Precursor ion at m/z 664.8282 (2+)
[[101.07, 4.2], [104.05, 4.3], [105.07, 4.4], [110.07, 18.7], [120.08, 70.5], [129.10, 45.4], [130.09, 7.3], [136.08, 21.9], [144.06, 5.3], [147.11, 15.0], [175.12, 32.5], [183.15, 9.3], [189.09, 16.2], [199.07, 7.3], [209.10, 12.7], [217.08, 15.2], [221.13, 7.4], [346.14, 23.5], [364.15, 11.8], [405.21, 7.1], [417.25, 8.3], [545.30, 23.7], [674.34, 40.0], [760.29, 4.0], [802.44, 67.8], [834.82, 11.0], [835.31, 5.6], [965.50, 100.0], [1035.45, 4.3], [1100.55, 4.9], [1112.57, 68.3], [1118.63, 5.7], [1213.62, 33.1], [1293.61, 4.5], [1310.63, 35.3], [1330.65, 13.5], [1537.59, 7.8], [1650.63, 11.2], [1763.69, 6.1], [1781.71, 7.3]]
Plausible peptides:
#1 DTFYKEQLER - almost certain
Modified residues: none; Calculated mass: 1327.6408 Da; Matched intensity: 68%; Cleavages seen: 8 of 9; Protein match: MICOS complex subunit MIC25 (CHCHD6, Q9BRQ6); Taxon: Homo sapiens; Observed mass: 1327.642 Da; Order not fixed by the main ion series: L8-E9
Ions assigned: {"175.12": "y(1)+", "417.25": "y(3)+", "545.30": "y(4)+", "674.34": "y(5)+", "802.44": "y(6)+", "965.50": "y(7)+", "1112.57": "y(8)+", "1213.62": "y(9)+", "217.08": "b(2)+", "364.15": "b(3)+", "199.07": "b(2)-H2O+", "346.14": "b(3)-H2O+", "189.09": "a(2)+", "101.07": "imm Q", "120.08": "imm F", "136.08": "imm Y"}

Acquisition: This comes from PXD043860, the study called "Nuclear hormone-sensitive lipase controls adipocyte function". The material is from Homo sapiens. The peptides come from proteins digested with trypsin. MS instrument: Q Exactive. Multiply charged fragments may be listed at their singly charged m/z, since the data were charge-deconvoluted.